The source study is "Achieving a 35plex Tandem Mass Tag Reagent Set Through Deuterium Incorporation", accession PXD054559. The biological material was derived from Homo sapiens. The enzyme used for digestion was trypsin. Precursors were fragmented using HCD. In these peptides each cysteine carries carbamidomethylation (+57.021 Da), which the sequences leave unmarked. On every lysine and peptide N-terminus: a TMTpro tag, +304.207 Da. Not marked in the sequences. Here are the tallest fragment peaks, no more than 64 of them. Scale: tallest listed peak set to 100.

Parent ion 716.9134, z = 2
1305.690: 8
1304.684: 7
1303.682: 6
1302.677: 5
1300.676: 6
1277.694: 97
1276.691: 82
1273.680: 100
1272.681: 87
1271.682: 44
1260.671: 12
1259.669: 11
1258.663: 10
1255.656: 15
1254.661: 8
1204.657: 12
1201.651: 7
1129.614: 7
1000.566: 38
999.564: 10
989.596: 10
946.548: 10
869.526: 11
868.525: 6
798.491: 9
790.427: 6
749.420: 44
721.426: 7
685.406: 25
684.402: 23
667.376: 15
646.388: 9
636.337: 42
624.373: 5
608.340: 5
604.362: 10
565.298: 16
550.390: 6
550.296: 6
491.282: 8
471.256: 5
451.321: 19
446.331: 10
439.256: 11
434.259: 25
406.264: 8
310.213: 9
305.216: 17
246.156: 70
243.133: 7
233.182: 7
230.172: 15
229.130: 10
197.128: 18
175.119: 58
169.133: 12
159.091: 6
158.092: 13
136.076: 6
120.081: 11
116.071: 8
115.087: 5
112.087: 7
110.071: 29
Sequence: EMAIPVLEAR - confident
Modified residues: only the fixed ones; Monoisotopic mass: 1431.8080 Da; Error: +2.9 ppm; Source protein: Delta-1-pyrroline-5-carboxylate synthase (ALDH18A1, P54886); Protein positions: 150-159; Species: Homo sapiens; Observed mass: 1431.812 Da
Ions assigned: 175.119 -> y1 +R | 246.156 -> y2 +A | 684.402 -> y6 | 868.525 -> y8 +AI | 999.564 -> y9 +M | 434.259 -> b1 +E | 565.298 -> b2 +M | 636.337 -> b3 +A | 749.420 -> b4 +I | 158.092 -> y1-NH3 | 229.130 -> y2-NH3 | 471.256 -> y4-NH3 | 667.376 -> y6-NH3 | 491.282 -> y9-H2O++ | 406.264 -> a1 | 608.340 -> a3 | 721.426 -> a4 | 310.213 -> int IPV | 439.256 -> int PVLE | 112.087 -> immonium R-NH3 | 305.216 -> cleaved tag